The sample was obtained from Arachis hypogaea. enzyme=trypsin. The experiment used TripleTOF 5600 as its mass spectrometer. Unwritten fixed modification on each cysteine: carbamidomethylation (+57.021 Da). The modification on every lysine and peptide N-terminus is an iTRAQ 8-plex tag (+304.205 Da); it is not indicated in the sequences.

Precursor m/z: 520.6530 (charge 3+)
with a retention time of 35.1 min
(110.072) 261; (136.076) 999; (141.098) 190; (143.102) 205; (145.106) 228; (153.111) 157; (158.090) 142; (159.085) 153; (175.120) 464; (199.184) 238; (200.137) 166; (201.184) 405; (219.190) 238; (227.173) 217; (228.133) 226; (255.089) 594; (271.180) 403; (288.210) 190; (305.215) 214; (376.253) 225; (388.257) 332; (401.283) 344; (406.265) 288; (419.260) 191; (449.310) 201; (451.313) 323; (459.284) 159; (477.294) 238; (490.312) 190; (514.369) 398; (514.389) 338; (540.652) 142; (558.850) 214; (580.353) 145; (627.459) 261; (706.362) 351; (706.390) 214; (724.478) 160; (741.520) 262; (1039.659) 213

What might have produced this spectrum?
* TANDLNLLILR (confidence 0.99)

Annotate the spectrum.
  175.120 y1
  271.180 y2-NH3
  514.369 y4
  706.362 b4
  401.283 y3
  406.265 b1
  627.459 y5
  477.294 b2
  449.310 a2
  724.478 y6-NH3
  459.284 b2-H2O
  158.090 y1-NH3

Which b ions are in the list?
b1, b2 and b4.

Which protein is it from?
Arachin Ahy-2 (Q647H3), residues 385 to 395 (shared; other genes: 5).